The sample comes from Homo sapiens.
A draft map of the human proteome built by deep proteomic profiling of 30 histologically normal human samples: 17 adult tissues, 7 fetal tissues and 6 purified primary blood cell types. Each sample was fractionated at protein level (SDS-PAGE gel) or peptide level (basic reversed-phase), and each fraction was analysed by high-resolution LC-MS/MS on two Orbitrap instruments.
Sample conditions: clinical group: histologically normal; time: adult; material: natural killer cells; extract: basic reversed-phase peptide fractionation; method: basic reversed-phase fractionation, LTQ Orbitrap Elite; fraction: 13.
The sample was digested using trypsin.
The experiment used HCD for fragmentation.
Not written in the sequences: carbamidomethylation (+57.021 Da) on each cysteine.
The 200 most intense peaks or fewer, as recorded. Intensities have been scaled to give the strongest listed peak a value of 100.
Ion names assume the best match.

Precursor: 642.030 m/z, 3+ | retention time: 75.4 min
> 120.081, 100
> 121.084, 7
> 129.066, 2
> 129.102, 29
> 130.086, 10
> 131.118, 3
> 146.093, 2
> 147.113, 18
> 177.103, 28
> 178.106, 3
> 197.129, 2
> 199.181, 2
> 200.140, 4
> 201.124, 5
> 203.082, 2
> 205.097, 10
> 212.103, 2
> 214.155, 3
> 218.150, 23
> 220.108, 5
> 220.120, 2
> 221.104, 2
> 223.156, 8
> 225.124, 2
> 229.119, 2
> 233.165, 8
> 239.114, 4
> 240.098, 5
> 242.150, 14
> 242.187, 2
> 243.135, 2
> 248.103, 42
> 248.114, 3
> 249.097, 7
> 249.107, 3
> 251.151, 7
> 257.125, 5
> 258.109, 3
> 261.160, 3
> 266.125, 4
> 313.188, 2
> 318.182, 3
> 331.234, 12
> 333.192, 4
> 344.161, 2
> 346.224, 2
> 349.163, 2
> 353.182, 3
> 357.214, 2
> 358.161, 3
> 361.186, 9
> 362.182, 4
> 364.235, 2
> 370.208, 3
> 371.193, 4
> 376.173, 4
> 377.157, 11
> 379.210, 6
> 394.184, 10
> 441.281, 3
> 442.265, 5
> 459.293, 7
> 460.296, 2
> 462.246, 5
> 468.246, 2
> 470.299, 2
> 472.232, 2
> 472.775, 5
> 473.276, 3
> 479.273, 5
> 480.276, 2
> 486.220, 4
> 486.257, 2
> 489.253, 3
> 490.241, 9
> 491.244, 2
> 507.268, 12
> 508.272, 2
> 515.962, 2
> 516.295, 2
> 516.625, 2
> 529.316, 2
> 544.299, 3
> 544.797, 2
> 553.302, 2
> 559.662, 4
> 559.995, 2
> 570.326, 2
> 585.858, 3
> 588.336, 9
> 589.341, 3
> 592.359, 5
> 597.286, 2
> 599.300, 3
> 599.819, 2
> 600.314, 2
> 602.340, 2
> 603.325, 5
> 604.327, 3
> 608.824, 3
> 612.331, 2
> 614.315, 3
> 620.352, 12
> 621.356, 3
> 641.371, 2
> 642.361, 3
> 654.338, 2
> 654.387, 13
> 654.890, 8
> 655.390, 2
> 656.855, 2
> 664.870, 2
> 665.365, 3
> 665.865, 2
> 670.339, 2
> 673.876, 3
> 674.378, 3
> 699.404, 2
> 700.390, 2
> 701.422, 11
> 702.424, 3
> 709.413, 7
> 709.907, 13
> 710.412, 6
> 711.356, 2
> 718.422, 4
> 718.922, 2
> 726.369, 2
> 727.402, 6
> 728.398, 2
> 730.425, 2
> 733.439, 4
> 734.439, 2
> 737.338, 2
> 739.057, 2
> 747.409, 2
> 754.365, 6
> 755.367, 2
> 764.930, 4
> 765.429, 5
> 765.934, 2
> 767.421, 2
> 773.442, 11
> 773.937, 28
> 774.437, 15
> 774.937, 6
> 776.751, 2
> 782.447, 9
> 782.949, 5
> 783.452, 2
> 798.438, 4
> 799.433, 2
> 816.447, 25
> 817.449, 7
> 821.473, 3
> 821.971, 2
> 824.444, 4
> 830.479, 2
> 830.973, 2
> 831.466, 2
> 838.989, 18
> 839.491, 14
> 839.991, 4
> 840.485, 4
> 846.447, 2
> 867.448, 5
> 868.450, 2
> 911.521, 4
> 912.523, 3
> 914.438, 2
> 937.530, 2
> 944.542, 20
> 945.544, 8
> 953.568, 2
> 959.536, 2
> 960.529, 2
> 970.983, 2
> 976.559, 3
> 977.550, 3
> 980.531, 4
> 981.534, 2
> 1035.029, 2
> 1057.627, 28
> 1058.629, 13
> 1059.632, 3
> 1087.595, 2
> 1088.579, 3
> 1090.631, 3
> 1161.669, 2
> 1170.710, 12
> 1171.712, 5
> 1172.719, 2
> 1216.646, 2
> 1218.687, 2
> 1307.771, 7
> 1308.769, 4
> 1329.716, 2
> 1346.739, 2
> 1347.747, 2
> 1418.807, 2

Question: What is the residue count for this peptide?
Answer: 16 residues in total.

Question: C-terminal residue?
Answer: Lysine (K)

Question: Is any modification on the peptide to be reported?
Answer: Yes: carbamylation on the N-terminus.

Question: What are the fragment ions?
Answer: y1 +K (147.113), y2 +A (218.150), y3 +L (331.234), y4 +Q (459.293), y5 +E (588.336), y6 +L (701.422), y7 +D (816.447), y8 +K (944.542), y8^2 (472.775), y9 +L (1057.627), y9^2 (529.316), y10 +I (1170.710), y10^2 (585.858), y11 +H (1307.771), y11^2 (654.387), y12^2 +Q (718.422), y13^2 +Q (782.447), y14^2 +L (838.989), y14^3 (559.662), b2 +[+43.0058]-GF (248.103), b3 +L (361.186), b6 +QQH (754.365), b7 +I (867.448), b8 +L (980.531), b10^2 +KD (612.331), y1-H2O (129.102), y1-NH3 (130.086), y2-H2O (200.140), y2-NH3 (201.124), y4-H2O (441.281), y4-NH3 (442.265), y5-H2O (570.326), y7-H2O (798.438), y12-NH3 (1418.807), y12-H2O^2 (709.413), y12-NH3^2 (709.907), y13-H2O^2 (773.442), y13-NH3^2 (773.937), y14-NH3^2 (830.479), b5-H2O (599.300), b6-NH3 (737.338), b10-H2O^2 (603.325), a2 (220.108), a3 (333.192), a6 (726.369), LQ-CO internal (214.155), HI-CO internal (223.156), LE-H2O internal (225.124), DL internal (229.119), FL-CO internal (233.165), EQ-H2O internal (240.098), LQ internal (242.150), LK internal (242.187), LE internal (243.135), HI internal (251.151), QQ internal (257.125), EQ internal (258.109), FL internal (261.160), QH internal (266.125), QLA internal (313.188), LEQ-H2O internal (353.182), LKD internal (357.214), DLE internal (358.161), HIL internal (364.235), LQQ internal (370.208), LEQ internal (371.193), QHI internal (379.210), QQH internal (394.184), ILKD internal (470.299), DLEQ internal (486.220), KDLE internal (486.257), LQQH internal (507.268), immonium F (120.081), immonium F isotope (121.084), b2 isotope (249.107), y4 isotope (460.296), y8^2 isotope (473.276), LQQH internal isotope (508.272), y14^3 isotope (559.995), y5 isotope (589.341), y11^2 isotope (654.890), y11^2 2nd isotope (655.390), y6 isotope (702.424), y12-NH3^2 isotope (710.412), y12^2 isotope (718.922), b6 isotope (755.367), y13-NH3^2 isotope (774.437), y13-NH3^2 2nd isotope (774.937), y13^2 isotope (782.949), y13^2 2nd isotope (783.452), y7 isotope (817.449), y14-NH3^2 isotope (830.973), y14^2 isotope (839.491), y14^2 2nd isotope (839.991), b7 isotope (868.450), y8 isotope (945.544), b8 isotope (981.534), y9 isotope (1058.629), y9 2nd isotope (1059.632), y10 isotope (1171.712), y10 2nd isotope (1172.719), y11 isotope (1308.769)

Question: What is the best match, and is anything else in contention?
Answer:
1. [+43.0058]-GFLQQHILKDLEQLAK: 0.99